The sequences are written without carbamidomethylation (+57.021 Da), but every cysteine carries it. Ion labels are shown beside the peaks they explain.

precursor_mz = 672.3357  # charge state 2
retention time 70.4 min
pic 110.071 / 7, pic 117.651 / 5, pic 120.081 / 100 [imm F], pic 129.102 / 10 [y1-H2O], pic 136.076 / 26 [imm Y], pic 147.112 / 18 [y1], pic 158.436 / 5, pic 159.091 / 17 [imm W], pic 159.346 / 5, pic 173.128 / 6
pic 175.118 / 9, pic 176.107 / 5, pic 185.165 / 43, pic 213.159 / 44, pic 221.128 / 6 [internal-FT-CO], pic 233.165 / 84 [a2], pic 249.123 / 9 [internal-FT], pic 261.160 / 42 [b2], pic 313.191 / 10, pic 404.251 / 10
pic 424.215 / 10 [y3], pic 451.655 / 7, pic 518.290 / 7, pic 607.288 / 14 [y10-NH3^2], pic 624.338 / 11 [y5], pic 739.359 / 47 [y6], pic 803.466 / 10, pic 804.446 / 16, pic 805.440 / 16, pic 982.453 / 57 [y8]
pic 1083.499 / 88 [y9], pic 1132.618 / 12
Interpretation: IFTGWDSINYK [0.99]
Modifications: none
Molecular formula: C64H90N14O18
Calculated mass: 1342.6558 Da
Mass error: +0.8 ppm
Share of listed intensity explained: 71%
Precursor neutral mass: 1342.657 Da
Order taken from the database: I1-F2, G4-W5, S7-I8, N9-Y10

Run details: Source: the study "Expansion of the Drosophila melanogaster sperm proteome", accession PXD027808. Sample from Drosophila melanogaster. Conditions of this sample: strain: w1118; material: sperm from seminal vesicles; time: 7 days old; medium: cornmeal medium. Digest: trypsin. Data acquired on Q Exactive.